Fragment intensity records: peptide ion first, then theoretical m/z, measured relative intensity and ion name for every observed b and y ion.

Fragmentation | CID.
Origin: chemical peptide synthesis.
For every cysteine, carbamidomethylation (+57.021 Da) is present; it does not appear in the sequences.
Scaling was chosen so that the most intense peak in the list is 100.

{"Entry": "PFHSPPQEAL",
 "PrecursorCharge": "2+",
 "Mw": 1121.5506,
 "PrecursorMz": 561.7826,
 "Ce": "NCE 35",
 "peaks": [
  {"mz": 203.139, "RelativeIntensity": 4, "label": "y2+"},
  {"mz": 332.182, "RelativeIntensity": 2, "label": "y3+"},
  {"mz": 382.187, "RelativeIntensity": 5, "label": "b3+"},
  {"mz": 396.195, "RelativeIntensity": 5, "label": "b7++"},
  {"mz": 439.722, "RelativeIntensity": 2, "label": "y8++"},
  {"mz": 460.717, "RelativeIntensity": 35, "label": "b8++"},
  {"mz": 469.219, "RelativeIntensity": 10, "label": "b4+"},
  {"mz": 496.235, "RelativeIntensity": 100, "label": "b9++"},
  {"mz": 513.256, "RelativeIntensity": 1, "label": "y9++"},
  {"mz": 654.346, "RelativeIntensity": 14, "label": "y6+"},
  {"mz": 741.378, "RelativeIntensity": 5, "label": "y7+"},
  {"mz": 791.383, "RelativeIntensity": 8, "label": "b7+"},
  {"mz": 878.437, "RelativeIntensity": 2, "label": "y8+"},
  {"mz": 920.426, "RelativeIntensity": 6, "label": "b8+"},
  {"mz": 991.463, "RelativeIntensity": 3, "label": "b9+"}
]}

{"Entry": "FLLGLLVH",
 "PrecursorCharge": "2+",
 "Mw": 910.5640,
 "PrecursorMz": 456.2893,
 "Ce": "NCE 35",
 "peaks": [
  {"mz": 156.077, "RelativeIntensity": 1, "label": "y1+"},
  {"mz": 255.145, "RelativeIntensity": 2, "label": "y2+"},
  {"mz": 261.160, "RelativeIntensity": 49, "label": "b2+"},
  {"mz": 326.213, "RelativeIntensity": 3, "label": "y6++"},
  {"mz": 368.229, "RelativeIntensity": 8, "label": "y3+"},
  {"mz": 374.244, "RelativeIntensity": 14, "label": "b3+"},
  {"mz": 431.265, "RelativeIntensity": 4, "label": "b4+"},
  {"mz": 481.313, "RelativeIntensity": 4, "label": "y4+"},
  {"mz": 538.335, "RelativeIntensity": 30, "label": "y5+"},
  {"mz": 544.349, "RelativeIntensity": 5, "label": "b5+"},
  {"mz": 651.419, "RelativeIntensity": 100, "label": "y6+"},
  {"mz": 657.433, "RelativeIntensity": 2, "label": "b6+"},
  {"mz": 756.502, "RelativeIntensity": 1, "label": "b7+"},
  {"mz": 764.503, "RelativeIntensity": 1, "label": "y7+"}
]}

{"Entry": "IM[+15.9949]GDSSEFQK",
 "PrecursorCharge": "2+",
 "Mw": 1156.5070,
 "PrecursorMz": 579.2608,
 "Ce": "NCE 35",
 "peaks": [
  {"mz": 261.127, "RelativeIntensity": 18, "label": "b2+"},
  {"mz": 275.171, "RelativeIntensity": 3, "label": "y2+"},
  {"mz": 318.148, "RelativeIntensity": 2, "label": "b3+"},
  {"mz": 319.661, "RelativeIntensity": 1, "label": "y5++"},
  {"mz": 422.240, "RelativeIntensity": 8, "label": "y3+"},
  {"mz": 433.175, "RelativeIntensity": 8, "label": "b4+"},
  {"mz": 520.207, "RelativeIntensity": 3, "label": "b5+"},
  {"mz": 522.719, "RelativeIntensity": 33, "label": "y9++"},
  {"mz": 551.282, "RelativeIntensity": 7, "label": "y4+"},
  {"mz": 638.314, "RelativeIntensity": 8, "label": "y5+"},
  {"mz": 725.346, "RelativeIntensity": 16, "label": "y6+"},
  {"mz": 736.282, "RelativeIntensity": 5, "label": "b7+"},
  {"mz": 840.373, "RelativeIntensity": 6, "label": "y7+"},
  {"mz": 883.350, "RelativeIntensity": 3, "label": "b8+"},
  {"mz": 897.395, "RelativeIntensity": 100, "label": "y8+"},
  {"mz": 1011.409, "RelativeIntensity": 5, "label": "b9+"},
  {"mz": 1044.430, "RelativeIntensity": 9, "label": "y9+"}
]}